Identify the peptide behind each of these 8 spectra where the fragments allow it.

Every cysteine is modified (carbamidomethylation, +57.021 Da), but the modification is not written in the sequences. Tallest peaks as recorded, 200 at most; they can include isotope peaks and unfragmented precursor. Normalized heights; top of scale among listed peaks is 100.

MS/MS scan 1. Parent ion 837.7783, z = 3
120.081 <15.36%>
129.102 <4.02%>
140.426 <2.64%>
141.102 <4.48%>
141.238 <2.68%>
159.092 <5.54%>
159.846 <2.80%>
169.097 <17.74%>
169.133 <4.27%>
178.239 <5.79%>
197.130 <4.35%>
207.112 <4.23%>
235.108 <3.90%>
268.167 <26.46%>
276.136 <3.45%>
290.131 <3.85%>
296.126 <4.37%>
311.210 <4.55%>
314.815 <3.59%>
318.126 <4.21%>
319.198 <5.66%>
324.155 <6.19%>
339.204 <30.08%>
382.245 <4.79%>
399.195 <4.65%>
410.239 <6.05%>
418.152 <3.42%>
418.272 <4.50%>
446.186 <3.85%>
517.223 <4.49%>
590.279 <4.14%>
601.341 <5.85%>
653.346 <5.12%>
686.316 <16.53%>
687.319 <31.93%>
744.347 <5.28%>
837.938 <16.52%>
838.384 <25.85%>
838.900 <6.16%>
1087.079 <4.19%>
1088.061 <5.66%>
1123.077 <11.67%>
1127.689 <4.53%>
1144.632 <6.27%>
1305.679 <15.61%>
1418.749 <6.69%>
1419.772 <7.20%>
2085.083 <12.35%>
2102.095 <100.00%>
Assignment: APVAAPSVDDAVIHSGQLVEHVTAK 90%
Explained intensity: 53% | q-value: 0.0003
Peak annotations:
2102.095,y20
339.204,b4
268.167,b3
169.097,b2
1305.679,y12
2085.083,y20-NH3
410.239,b5
1088.061,b22-H2O²⁺
319.198,y3
653.346,y12²⁺
382.245,a5
311.210,a4
418.272,y4
141.102,a2
197.130,internal PV
169.133,internal PV-CO
1087.079,y21²⁺
129.102,y1-H2O

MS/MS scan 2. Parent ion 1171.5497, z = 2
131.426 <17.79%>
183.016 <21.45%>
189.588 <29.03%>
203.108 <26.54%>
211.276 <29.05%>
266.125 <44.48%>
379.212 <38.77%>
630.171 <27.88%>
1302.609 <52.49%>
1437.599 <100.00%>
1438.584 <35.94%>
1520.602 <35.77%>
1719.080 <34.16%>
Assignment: HQLILWNPLADEDNEDYEK 60%; else another sequence or form 40%
Peak annotations:
1437.599,y12
266.125,b2
379.212,b3

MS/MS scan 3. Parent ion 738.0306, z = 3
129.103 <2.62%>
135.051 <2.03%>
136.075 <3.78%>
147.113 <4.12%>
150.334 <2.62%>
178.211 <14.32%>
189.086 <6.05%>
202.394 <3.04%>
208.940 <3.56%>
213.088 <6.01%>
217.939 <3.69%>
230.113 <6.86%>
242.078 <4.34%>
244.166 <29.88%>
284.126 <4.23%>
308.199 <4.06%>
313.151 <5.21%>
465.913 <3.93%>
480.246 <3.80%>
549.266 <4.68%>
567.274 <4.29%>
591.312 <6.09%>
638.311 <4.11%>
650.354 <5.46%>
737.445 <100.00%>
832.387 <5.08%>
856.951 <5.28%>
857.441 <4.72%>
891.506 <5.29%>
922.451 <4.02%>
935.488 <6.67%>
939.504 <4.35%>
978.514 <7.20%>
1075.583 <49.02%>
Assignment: SEPDAPPLGDSAPSQLGYSVPK 90%
Explained intensity: 41% | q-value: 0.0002
Peak annotations:
1075.583,y10
244.166,y2
189.086,a2
213.088,internal PD
650.354,y6
891.506,y8
856.951,y17²⁺
313.151,internal PSQ
284.126,internal PDA
147.113,y1
308.199,internal PPL
480.246,internal PPLGD
136.075,immonium Y
129.103,y1-H2O

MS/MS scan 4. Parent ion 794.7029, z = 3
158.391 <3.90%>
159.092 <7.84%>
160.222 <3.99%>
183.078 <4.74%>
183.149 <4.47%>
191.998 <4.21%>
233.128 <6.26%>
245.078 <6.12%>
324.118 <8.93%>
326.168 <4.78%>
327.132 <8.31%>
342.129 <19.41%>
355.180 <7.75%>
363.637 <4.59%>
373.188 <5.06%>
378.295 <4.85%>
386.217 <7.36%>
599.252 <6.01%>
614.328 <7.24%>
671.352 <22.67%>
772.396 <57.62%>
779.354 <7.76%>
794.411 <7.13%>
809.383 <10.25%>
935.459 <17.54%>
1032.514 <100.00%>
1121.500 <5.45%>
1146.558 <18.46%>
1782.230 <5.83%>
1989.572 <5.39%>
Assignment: EDPLPAWPNDTNPYTGEVGGPR 90%
Explained intensity: 78% | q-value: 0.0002
Peak annotations:
1032.514,y10
772.396,y8
671.352,y7
342.129,b3
1146.558,y11
935.459,y9
809.383,b7
324.118,b3-H2O
327.132,internal PND
159.092,immonium W
355.180,internal PAW
386.217,y4
614.328,y6
245.078,b2

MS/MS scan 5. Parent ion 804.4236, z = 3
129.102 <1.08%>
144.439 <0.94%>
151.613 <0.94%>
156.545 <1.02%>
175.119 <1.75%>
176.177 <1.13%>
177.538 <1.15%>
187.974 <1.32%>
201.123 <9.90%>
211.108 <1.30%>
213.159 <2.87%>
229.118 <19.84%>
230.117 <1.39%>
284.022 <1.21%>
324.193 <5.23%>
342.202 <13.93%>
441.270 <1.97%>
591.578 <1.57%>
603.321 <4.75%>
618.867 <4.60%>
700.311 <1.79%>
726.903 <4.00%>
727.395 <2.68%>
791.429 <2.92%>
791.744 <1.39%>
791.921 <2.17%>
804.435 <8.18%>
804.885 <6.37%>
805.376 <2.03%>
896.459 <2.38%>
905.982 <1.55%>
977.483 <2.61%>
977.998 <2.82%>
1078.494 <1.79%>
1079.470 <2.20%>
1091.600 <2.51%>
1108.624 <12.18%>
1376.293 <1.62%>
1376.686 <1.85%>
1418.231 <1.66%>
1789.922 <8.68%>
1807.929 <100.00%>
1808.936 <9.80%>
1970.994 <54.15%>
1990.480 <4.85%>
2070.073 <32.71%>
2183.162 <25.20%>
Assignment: EVIVYPEESEKPPLGEGLNRR 90%
Explained intensity: 85% | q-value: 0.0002
Peak annotations:
1807.929,y16
1970.994,y17
2070.073,y18
2183.162,y19
229.118,b2
342.202,b3
1108.624,y10
201.123,a2
1808.936,y16+i
1789.922,y16-H2O
324.193,b3-H2O
618.867,y11²⁺
726.903,y13²⁺
791.429,y14²⁺
213.159,internal VI
727.395,y6-NH3
977.483,y17-NH3²⁺
1091.600,y10-NH3
441.270,b4
700.311,internal PEESEK
175.119,y1
211.108,b2-H2O

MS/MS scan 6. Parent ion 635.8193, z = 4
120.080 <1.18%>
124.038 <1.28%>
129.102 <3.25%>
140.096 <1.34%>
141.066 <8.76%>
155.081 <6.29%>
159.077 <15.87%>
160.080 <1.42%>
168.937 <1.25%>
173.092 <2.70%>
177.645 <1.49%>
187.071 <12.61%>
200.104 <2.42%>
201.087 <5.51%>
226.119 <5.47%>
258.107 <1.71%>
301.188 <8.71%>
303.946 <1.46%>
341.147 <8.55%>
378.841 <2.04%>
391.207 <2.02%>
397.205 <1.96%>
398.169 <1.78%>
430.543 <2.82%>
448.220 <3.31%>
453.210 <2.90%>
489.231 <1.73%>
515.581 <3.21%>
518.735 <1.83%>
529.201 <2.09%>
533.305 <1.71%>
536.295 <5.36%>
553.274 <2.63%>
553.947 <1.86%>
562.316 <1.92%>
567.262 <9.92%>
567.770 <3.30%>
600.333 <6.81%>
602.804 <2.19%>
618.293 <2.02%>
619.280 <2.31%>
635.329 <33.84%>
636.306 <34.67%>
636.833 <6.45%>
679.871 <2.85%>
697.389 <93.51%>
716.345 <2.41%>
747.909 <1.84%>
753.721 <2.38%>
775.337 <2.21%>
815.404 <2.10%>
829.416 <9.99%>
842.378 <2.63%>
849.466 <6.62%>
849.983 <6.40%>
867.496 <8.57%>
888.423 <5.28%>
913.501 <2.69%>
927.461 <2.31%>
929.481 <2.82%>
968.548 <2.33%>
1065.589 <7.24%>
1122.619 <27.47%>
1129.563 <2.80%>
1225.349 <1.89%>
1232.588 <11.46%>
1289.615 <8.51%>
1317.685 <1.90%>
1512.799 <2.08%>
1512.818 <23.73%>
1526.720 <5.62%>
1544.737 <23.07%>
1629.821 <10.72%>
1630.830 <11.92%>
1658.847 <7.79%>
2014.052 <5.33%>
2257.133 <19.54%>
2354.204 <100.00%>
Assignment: GEPGADGMQGKPGHVGPTGLPGLEGPK 99%
Explained intensity: 57% | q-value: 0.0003
Peak annotations:
2354.204,y25
697.389,y7
1122.619,y12
1512.818,y16
2257.133,y24
159.077,a2
187.071,b2
301.188,y3
867.496,y9
341.147,b4
1065.589,y11
600.333,y6
849.466,y18²⁺
155.081,internal PG
226.119,internal PGA
2014.052,y21
129.102,y1-H2O
679.871,y14²⁺
913.501,y19²⁺
968.548,y10
391.207,internal PGHV
747.909,y16-H2O²⁺
398.169,internal PGADG
533.305,y11²⁺
160.080,a2+i

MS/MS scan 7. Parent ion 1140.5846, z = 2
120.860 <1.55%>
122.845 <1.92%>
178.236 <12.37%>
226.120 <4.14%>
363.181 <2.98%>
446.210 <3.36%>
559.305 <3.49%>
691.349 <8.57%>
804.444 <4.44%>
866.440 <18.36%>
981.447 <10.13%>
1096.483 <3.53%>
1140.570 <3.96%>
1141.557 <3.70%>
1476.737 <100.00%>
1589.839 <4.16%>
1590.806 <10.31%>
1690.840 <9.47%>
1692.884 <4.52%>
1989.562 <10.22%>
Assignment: INPQHTIPAIVDDGFALSESR 90%
Explained intensity: 74% | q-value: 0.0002
Peak annotations:
1476.737,y14
866.440,y8
981.447,y9
1690.840,y16
691.349,b6
804.444,b7
1589.839,y15
226.120,internal PQ
1096.483,y10

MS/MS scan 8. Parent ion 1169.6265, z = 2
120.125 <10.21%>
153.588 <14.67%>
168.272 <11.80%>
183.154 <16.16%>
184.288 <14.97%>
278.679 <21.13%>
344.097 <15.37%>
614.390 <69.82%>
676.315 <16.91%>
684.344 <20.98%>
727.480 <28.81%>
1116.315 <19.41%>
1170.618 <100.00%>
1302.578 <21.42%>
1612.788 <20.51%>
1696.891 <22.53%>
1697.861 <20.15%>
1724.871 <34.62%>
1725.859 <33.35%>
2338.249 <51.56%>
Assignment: LRGNQDAEEMGTPVILPTGVLK 60%; else another sequence or form 40%
Peak annotations:
614.390,y6
2338.249,parent
1724.871,b16
1725.859,b16+i
727.480,y7
1302.578,b12
684.344,b6

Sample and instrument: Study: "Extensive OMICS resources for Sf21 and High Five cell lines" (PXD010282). The study's record names Spodoptera frugiperda and Trichoplusia ni. The proteins had been digested by trypsin. Charge deconvolution was applied to those fragments whose charge was readable.